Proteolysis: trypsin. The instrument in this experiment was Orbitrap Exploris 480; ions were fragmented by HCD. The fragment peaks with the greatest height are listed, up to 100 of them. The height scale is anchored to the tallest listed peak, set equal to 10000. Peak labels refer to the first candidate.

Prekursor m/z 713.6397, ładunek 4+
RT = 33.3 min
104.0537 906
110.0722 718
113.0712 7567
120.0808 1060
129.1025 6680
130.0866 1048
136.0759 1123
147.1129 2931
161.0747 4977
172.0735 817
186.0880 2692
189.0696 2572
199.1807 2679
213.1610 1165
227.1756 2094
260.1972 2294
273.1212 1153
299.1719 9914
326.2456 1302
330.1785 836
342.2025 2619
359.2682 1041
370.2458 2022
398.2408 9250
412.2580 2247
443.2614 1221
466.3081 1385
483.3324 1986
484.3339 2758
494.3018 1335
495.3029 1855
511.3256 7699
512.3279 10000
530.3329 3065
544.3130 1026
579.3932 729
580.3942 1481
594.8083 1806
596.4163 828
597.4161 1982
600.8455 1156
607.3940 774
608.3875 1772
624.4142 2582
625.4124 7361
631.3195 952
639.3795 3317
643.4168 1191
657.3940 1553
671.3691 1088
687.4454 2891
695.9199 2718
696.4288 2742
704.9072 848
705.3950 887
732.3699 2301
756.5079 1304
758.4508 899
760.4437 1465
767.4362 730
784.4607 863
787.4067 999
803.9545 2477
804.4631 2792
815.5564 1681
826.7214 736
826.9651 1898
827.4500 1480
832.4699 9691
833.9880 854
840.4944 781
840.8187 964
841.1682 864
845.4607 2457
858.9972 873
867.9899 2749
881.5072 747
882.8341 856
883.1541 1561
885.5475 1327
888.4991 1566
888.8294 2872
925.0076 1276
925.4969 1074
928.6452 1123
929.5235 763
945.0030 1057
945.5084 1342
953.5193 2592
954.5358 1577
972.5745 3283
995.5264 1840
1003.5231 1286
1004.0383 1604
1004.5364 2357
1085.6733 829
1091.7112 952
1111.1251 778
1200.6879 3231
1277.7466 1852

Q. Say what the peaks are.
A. 147.1129 (y1+), 260.1972 (y2+), 359.2682 (y3+), 687.4454 (y7+), 1277.7466 (y12+), 639.3795 (y12++), 695.9199 (y13++), 760.4437 (y14++), 803.9545 (y15++), 832.4699 (y16++), 867.9899 (y17++), 925.0076 (y18++), 953.5193 (y19++), 1004.0383 (y20++), 1111.1251 (y22++), 888.4991 (y27+++), 189.0696 (b2+), 631.3195 (b7+), 732.3699 (b8+), 845.4607 (b9+), 1003.5231 (b11+), 594.8083 (b13++), 129.1025 (y1-H2O+), 130.0866 (y1-NH3+), 858.9972 (y17-H2O++), 945.0030 (y19-NH3++), 995.5264 (y20-NH3++), 827.4500 (b9-H2O+), 161.0747 (a2+), 273.1212 (internal TGN), 326.2456 (internal IVI), 330.1785 (internal SGGK), 104.0537 (immonium M), 136.0759 (immonium Y), 804.4631 (y15++ M+1), 888.8294 (y27+++ M+1), 945.5084 (y19-NH3++ M+1), 1004.5364 (y20++ M+1)

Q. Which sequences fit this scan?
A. GMSGGKITITGNAGSELGEYLKGGTIVIK
Probability correct: 99%
Probably mixed in: LIDLSEIIPASKK [z=2] - 227.1756 (b2+), 342.2025 (b3+), 530.3329 (y5+), 643.4168 (y6+), 885.5475 (y8+), 972.5745 (y9+), 1200.6879 (y11+)